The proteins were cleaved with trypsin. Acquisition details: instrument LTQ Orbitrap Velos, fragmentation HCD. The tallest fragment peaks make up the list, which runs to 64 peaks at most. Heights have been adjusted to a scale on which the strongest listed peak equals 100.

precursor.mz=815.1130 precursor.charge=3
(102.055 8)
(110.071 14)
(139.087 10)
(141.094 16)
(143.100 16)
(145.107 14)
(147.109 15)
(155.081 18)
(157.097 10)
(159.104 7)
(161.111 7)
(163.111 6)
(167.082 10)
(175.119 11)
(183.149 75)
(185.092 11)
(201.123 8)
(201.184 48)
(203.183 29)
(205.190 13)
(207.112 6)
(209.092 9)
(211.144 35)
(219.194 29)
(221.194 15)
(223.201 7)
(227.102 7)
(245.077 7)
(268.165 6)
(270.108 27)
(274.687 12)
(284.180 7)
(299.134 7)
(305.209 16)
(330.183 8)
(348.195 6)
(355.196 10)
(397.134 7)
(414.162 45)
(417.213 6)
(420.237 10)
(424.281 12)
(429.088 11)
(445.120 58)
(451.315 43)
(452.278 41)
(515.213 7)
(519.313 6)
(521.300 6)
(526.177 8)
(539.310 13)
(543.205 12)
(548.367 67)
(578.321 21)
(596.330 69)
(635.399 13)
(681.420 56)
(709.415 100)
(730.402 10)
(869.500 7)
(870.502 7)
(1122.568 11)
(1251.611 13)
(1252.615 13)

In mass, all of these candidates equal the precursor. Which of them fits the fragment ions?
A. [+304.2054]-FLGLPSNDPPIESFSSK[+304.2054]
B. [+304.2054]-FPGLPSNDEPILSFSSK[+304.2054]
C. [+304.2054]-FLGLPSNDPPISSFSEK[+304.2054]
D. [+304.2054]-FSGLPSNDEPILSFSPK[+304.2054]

D. Matches among the b and y ions: 2 for A, 2 for B, 2 for C and 11 for D.

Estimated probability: 99%
Identified fragments: 451.315 y1, 548.367 y2, 274.687 y2 2+, 635.399 y3, 869.500 y5, 452.278 b1, 539.310 b2, 596.330 b3, 709.415 b4, 1122.568 b8, 1251.611 b9, 521.300 b2-H2O, 578.321 b3-H2O, 424.281 a1, 681.420 a4, 268.165 internal GLP, 299.134 internal PSN, 330.183 internal LSF-H2O, 348.195 internal LSF, 355.196 internal SGLP, 414.162 internal PSND, 543.205 internal PSNDE, 102.055 immonium E, 305.209 tag ion, 870.502 y5 M+1, 1252.615 b9 M+1